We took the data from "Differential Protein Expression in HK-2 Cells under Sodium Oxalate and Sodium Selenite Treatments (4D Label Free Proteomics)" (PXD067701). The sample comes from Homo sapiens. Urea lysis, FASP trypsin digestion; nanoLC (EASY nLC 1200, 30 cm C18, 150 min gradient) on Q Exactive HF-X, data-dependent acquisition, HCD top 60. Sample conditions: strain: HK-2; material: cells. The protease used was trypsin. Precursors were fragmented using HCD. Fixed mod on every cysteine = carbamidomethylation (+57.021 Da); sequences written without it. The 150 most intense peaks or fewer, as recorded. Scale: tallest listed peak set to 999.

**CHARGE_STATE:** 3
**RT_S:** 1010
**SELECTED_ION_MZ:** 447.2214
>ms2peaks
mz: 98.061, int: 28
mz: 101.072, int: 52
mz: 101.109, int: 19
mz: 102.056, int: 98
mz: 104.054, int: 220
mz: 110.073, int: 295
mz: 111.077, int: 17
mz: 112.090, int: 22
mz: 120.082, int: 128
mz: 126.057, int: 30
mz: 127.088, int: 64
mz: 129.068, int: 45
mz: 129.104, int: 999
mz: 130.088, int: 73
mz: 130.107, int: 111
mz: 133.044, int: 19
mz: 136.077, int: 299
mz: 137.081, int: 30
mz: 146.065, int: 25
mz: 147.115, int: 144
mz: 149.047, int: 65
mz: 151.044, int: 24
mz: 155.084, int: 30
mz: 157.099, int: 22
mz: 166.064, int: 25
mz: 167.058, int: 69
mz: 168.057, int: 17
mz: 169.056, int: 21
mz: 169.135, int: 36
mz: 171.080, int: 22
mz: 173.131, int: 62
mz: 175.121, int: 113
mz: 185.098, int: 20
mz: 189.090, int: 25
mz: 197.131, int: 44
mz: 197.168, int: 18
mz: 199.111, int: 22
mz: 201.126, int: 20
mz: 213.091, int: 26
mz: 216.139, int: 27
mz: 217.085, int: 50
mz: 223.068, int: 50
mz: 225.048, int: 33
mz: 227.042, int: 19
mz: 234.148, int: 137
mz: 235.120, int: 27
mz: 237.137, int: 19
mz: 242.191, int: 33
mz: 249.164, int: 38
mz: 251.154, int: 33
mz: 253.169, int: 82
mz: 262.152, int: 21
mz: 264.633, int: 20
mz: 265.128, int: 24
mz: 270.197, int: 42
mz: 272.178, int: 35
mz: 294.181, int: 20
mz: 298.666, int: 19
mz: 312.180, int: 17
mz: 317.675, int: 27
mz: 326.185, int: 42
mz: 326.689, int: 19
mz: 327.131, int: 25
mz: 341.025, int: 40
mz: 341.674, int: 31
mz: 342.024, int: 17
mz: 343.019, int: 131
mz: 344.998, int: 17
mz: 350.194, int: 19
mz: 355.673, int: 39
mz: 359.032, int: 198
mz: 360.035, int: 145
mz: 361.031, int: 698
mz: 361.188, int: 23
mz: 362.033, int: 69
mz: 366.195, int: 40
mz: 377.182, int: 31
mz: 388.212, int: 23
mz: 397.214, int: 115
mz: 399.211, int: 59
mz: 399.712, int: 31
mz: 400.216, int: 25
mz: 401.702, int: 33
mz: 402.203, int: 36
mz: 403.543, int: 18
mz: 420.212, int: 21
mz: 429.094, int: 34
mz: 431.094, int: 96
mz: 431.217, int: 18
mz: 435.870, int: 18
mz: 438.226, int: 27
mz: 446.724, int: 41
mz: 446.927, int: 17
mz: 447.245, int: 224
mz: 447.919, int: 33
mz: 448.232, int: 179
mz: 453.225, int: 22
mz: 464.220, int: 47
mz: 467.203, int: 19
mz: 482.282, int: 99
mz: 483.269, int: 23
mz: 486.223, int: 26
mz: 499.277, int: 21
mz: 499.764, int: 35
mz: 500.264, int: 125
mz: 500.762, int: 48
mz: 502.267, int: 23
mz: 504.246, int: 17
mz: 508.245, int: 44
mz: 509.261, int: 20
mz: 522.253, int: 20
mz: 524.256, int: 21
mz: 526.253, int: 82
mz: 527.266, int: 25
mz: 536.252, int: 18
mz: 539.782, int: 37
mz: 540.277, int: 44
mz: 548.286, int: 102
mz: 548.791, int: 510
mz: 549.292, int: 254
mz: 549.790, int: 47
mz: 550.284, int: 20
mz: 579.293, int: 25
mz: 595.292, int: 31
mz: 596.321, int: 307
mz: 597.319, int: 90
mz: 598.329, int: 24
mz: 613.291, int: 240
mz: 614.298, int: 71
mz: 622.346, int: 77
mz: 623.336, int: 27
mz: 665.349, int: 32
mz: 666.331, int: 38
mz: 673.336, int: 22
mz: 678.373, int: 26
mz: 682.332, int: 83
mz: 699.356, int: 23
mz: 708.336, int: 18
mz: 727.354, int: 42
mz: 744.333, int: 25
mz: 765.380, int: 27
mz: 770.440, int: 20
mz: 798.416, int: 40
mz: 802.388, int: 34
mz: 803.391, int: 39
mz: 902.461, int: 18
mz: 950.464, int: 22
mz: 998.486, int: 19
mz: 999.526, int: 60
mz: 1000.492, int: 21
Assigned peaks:
y1	147.115
y2	234.148
y3	397.214
y3^2	199.111
y4	526.253
y5	613.291
y6	744.333
b2	270.197
b4	482.282
b5	596.321
b5^2	298.666
b6	727.354
y1-H2O	129.104
y1-NH3	130.088
y2-H2O	216.139
y4-H2O	508.245
b2-NH3	253.169
b2-NH3^2	127.088
b3-H2O^2	175.121
b5-NH3	579.293
b6-NH3^2	355.673
imm K	101.109
imm E	102.056
imm M	104.054
imm R-NH3	112.090
imm Y	136.077
y1-H2O+i	130.107
imm Y+i	137.081
b5+i	597.319
y5+i	614.298
Possible peptides:
1. IRPDNMSEYSK (99%)
Calculated mass: 1338.6238 Da | Bond coverage: 8 of 10 | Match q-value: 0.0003 | Neutral mass: 1338.642 Da | Cleavage: one end was not made by the enzyme